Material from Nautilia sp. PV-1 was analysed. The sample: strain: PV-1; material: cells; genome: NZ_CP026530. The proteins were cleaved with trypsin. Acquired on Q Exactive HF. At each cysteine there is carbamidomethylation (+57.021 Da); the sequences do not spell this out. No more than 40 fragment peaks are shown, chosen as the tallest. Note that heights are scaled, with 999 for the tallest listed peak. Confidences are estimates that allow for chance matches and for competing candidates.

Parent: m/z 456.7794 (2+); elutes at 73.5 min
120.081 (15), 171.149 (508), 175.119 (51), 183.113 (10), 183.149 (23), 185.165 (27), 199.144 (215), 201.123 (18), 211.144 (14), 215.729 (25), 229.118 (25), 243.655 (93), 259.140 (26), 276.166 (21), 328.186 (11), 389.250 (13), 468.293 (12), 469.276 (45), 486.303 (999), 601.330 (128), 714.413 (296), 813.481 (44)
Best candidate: VVIDPITR (high, 99%)
Modifications: none; Elemental formula: C41H73N11O12; Precursor error: +0.3 ppm; Explained intensity: 97%; Protein match: Quinone-reactive Ni/Fe-hydrogenase large chain (NAMH_0575, B9L8N3); Residues: 5-12; Order taken from the database: none
Peak annotations: 171.149 -> a2 | 175.119 -> y1 | 183.149 -> internal PI-CO | 199.144 -> b2 | 201.123 -> internal ID-CO | 211.144 -> internal PI | 229.118 -> internal ID | 243.655 -> y4^2 | 259.140 -> y2-NH3 | 276.166 -> y2 | 328.186 -> internal VID | 389.250 -> y3 | 468.293 -> y4-H2O | 469.276 -> y4-NH3 | 486.303 -> y4 | 601.330 -> y5 | 714.413 -> y6 | 813.481 -> y7